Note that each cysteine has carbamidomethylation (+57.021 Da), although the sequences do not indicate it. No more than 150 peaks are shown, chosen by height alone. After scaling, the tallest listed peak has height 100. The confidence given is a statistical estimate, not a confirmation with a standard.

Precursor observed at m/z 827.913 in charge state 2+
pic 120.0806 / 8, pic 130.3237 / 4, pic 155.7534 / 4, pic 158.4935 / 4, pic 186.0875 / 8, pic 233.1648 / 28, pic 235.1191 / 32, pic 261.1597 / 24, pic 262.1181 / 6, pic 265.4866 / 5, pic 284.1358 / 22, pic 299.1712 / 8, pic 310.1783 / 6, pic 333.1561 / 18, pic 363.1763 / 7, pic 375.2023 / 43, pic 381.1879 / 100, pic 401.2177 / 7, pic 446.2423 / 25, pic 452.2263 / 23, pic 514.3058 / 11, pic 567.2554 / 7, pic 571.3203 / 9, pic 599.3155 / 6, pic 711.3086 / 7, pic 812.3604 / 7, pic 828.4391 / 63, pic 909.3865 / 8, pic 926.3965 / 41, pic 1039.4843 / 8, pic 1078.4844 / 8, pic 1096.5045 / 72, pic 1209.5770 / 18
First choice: LFNALGINTGSN(deam)APHQ (prob. 98%)
Mods: deamidation on N12 | Monoisotopic mass: 1653.8111 Da | Intensity explained: 82% | Backbone bonds with an ion: 12 of 15 | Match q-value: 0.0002 | From protein: Kinesin light chain (LOC113503845, A0A7E5WLX2)
Marked peaks:
m/z 284.1358: y(2)
m/z 381.1879: y(3)
m/z 452.2263: y(4)
m/z 567.2554: y(5)
m/z 711.3086: y(7)
m/z 812.3604: y(8)
m/z 926.3965: y(9)
m/z 1039.4843: y(10)
m/z 1096.5045: y(11)
m/z 1209.5770: y(12)
m/z 261.1597: b(2)
m/z 375.2023: b(3)
m/z 446.2423: b(4)
m/z 363.1763: y(3)-18
m/z 909.3865: y(9)-17
m/z 1078.4844: y(11)-18
m/z 599.3155: b(6)-17
m/z 233.1648: a(2)
m/z 186.0875: NA internal
m/z 235.1191: PH internal
m/z 262.1181: FN internal
m/z 299.1712: NAL internal
m/z 333.1561: FNA internal
m/z 120.0806: imm(F)

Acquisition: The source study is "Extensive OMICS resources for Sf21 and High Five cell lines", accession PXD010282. The study's record names Spodoptera frugiperda and Trichoplusia ni. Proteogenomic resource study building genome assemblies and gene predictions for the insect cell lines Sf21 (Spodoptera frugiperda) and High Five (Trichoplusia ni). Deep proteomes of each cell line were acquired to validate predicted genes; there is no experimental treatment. Experimental condition: strain: High Five; material: cells; extract: tryptic peptides, high pH reversed-phase prefractionated; method: MaxQuant Andromeda peak list, HCD FTMS. Proteolysis was carried out with trypsin. Fragment peaks have been charge-reduced to 1+ wherever their charge could be determined.